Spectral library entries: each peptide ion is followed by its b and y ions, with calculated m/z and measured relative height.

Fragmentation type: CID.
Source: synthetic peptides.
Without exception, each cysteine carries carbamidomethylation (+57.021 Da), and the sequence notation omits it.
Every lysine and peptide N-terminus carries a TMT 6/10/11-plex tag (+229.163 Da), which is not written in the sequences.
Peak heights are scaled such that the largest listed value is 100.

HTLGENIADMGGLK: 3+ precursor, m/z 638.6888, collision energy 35
367.229 2 b1
376.276 38 y1
441.238 16 b6^2
460.757 1 y7^2
489.360 14 y2
497.780 29 b7^2
533.298 20 b8^2
546.381 26 y3
581.361 4 b3
590.812 100 b9^2
603.403 44 y4
656.332 17 b10^2
684.843 48 b11^2
713.353 54 b12^2
734.443 9 y5
767.425 2 b5
769.895 52 b13^2
849.470 12 y6
881.468 2 b6
920.507 7 y7
994.552 2 b7
1065.589 1 b8
1180.616 2 b9

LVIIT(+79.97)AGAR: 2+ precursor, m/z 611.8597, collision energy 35
175.119 2 y1
246.156 4 y2
303.178 10 y3
343.254 20 b1
374.215 100 y4
391.202 2 y7^2
440.736 6 y8^2
442.323 18 b2
555.407 31 b3
668.313 18 y6
781.397 11 y7
849.505 1 b5
880.465 11 y8
920.542 2 b6
977.563 3 b7
1048.600 7 b8

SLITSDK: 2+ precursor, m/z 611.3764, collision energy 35
317.202 17 b1
340.195 1 y4^2
376.276 100 y1
430.286 37 b2
491.303 15 y2
543.370 40 b3
578.335 22 y3
644.418 14 b4
679.382 59 y4
731.450 6 b5
792.466 36 y5
846.477 97 b6
905.551 19 y6

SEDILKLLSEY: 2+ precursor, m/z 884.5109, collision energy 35
317.202 3 b1
446.245 10 b2
561.272 59 b3
572.853 53 b6^2
629.395 71 b7^2
674.356 11 b4
685.937 72 b8^2
729.453 48 b9^2
787.440 12 b5
793.974 100 b10^2
981.582 14 y6
1094.666 12 y7
1144.698 6 b6
1207.750 39 y8
1257.782 3 b7
1322.777 7 y9
1370.866 2 b8
1451.819 3 y10

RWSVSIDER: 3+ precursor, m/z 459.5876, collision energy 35
175.119 8 y1
286.679 2 b2^2
304.162 50 y2
419.188 2 y3
423.245 2 b5^2
479.787 2 b6^2
537.301 100 b7^2
601.822 22 b8^2
619.305 3 y5

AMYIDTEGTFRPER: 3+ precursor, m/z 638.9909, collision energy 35
301.207 6 b1
304.162 2 y2
352.696 2 y5^2
401.214 13 y3
403.219 2 y6^2
432.248 59 b2
496.251 1 y8^2
546.775 100 y9^2
557.315 1 y4
595.311 17 b3
604.289 6 y10^2
660.831 4 y11^2
704.384 1 y5
708.395 13 b4
742.362 3 y12^2
757.879 9 b11^2
805.432 3 y6
806.406 4 b12^2
807.883 13 y13^2
823.422 83 b5
862.453 7 y7
870.927 60 b13^2
924.470 5 b6
1053.512 12 b7
1092.543 2 y9
1110.534 1 b8

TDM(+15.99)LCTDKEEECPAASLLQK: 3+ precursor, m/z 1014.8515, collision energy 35
376.276 1 y1
446.245 3 b2
504.334 2 y2
617.418 2 y3
730.502 1 y4
784.889 1 b9^2
817.534 4 y5
849.410 1 b10^2
888.572 2 y6
913.931 1 b11^2
959.609 4 y7
981.043 8 y13^2
993.947 100 b12^2
1056.661 5 y8
1082.470 4 b7
1113.510 2 b15^2
1169.095 1 y16^2
1213.568 1 b17^2
1216.692 3 y9
1270.110 2 b18^2
1299.155 4 y18^2
1334.139 2 b19^2
1345.735 2 y10
1474.777 1 y11